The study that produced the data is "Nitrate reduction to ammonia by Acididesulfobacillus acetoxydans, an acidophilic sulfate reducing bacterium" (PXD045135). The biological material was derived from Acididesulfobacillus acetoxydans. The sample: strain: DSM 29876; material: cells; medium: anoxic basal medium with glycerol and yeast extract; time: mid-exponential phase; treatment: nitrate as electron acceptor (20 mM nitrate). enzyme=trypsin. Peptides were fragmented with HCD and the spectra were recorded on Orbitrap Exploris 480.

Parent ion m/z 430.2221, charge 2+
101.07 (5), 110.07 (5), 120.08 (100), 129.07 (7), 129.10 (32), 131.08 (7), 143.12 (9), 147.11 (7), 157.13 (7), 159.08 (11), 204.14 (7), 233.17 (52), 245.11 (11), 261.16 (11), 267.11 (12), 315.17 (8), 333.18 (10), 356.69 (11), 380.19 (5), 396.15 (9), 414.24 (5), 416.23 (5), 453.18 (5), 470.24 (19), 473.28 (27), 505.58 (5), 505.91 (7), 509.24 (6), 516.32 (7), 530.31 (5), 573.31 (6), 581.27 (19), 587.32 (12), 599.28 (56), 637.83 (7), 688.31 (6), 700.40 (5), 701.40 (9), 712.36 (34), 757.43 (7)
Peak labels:
m/z 147.11: y1+ +K
m/z 204.14: y2+ +G
m/z 333.18: y3+ +E
m/z 470.24: y4+ +H
m/z 599.28: y5+ +E
m/z 712.36: y6+ +L
m/z 356.69: y6++
m/z 261.16: b2+ +FL
m/z 129.10: y1-H2O+
m/z 315.17: y3-H2O+
m/z 581.27: y5-H2O+
m/z 233.17: a2+
m/z 267.11: int(EH)
m/z 380.19: int(LEH)
m/z 396.15: int(EHE)
m/z 453.18: int(EHEG)
m/z 509.24: int(LEHE)
m/z 110.07: imm H
m/z 120.08: imm F
Match: FLEHEGK
Confidence: 0.99
Modifications: none
Elemental formula: C39H58N10O12
Cleavages seen: 6 of 6
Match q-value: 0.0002
Source protein: Succinate-CoA ligase (ADP-forming) (DEACI_2821, A0A8S0X6C8)
Residues: 4-10
Species: Acididesulfobacillus acetoxydans
Probable second peptide in the scan: TGLNPQTK/2 at m/z 429.74, with b2+ 159.08, y4+ 473.28, y5+ 587.32, y6+ 700.40, y7+ 757.43